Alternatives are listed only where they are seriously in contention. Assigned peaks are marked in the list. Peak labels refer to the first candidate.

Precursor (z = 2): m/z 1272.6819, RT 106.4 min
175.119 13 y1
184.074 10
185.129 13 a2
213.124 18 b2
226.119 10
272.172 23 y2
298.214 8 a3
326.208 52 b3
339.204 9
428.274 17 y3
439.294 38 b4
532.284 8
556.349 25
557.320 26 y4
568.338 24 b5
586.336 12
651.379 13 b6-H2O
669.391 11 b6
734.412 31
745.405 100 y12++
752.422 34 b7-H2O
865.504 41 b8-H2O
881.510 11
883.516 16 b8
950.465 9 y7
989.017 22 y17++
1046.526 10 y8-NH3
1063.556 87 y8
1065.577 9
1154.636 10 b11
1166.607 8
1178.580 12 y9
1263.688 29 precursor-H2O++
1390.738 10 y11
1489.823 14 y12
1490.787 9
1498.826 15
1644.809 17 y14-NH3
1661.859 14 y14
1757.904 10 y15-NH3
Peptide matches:
  [Acetyl]-AVLLETTLGDVVIDLYTEERPR (0.99)
Precursor mass error: +0.4 ppm; Intensity explained: 81%; Bond coverage: 15 of 21; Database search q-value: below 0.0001; Protein: Peptidyl-prolyl cis-trans isomerase-like 4 (Ppil4, Q9CXG3); Residues: 2-23; Protein's organism: Mus musculus; Precursor neutral mass: 2543.349 Da; Residues the ladder does not order: A1-V2, T7-L8, G9-D10, V12-I13, Y16-E18

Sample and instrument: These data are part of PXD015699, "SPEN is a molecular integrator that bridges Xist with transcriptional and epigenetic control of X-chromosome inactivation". The origin of the sample is Mus musculus. The sample: material: nuclear extract; extract: GFP-trap immunoprecipitate. Digestion: trypsin. Mass spectrometer Q Exactive HF-X, fragmentation HCD.